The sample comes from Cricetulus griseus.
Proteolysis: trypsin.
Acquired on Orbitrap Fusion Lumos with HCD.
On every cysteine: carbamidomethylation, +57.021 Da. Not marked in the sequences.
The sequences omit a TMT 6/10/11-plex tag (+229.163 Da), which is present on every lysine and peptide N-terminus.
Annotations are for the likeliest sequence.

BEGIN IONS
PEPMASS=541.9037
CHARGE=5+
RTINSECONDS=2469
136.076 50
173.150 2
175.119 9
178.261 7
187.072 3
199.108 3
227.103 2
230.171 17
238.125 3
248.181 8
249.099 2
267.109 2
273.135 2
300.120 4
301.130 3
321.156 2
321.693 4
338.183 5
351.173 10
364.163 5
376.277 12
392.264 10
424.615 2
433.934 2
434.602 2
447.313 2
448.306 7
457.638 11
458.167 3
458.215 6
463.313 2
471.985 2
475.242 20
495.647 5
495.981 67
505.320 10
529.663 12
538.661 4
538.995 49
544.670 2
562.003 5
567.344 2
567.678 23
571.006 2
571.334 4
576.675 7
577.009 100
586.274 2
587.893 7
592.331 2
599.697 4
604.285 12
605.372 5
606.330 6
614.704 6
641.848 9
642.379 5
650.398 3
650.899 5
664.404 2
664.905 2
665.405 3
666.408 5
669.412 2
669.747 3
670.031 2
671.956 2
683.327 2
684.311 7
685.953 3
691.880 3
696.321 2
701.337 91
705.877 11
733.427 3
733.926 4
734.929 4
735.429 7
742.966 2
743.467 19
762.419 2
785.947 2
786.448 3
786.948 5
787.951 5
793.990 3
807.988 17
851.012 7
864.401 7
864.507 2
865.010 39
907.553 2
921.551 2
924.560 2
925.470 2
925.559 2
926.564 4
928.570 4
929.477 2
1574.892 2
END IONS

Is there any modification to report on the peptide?
No.

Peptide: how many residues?
A total of 16 residues.

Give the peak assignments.
175.119 -> y(1)+, 338.183 -> y(2)+, 475.242 -> y(3)+, 238.125 -> y(3)++, 604.285 -> y(4)+, 701.337 -> y(5)+, 351.173 -> y(5)++, 864.401 -> y(6)+, 587.893 -> b(4)++, 392.264 -> b(4)+++, 424.615 -> b(5)+++, 685.953 -> b(6)++, 457.638 -> b(6)+++, 743.467 -> b(7)++, 495.981 -> b(7)+++, 807.988 -> b(8)++, 538.995 -> b(8)+++, 865.010 -> b(9)++, 577.009 -> b(9)+++, 921.551 -> b(10)++, 614.704 -> b(10)+++, 321.156 -> y(2)-NH3+, 458.215 -> y(3)-NH3+, 586.274 -> y(4)-H2O+, 683.327 -> y(5)-H2O+, 684.311 -> y(5)-NH3+, 199.108 -> int. EP-CO, 227.103 -> int. EP, 249.099 -> int. EH-H2O, 267.109 -> int. EH, 273.135 -> int. HY-CO, 301.130 -> int. HY, 364.163 -> int. PEH, 136.076 -> imm Y, 230.171 -> cleaved tag

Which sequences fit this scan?
TKKEPVDENLYPEHYR
Chance of being right: 99%

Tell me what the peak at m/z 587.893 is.
Assignment for m/z 587.893: b(4)++, i.e. the first 4 residues (TKKE), charge 2+.

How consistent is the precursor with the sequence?
+1.0 ppm, based on a calculated m/z of 541.9031.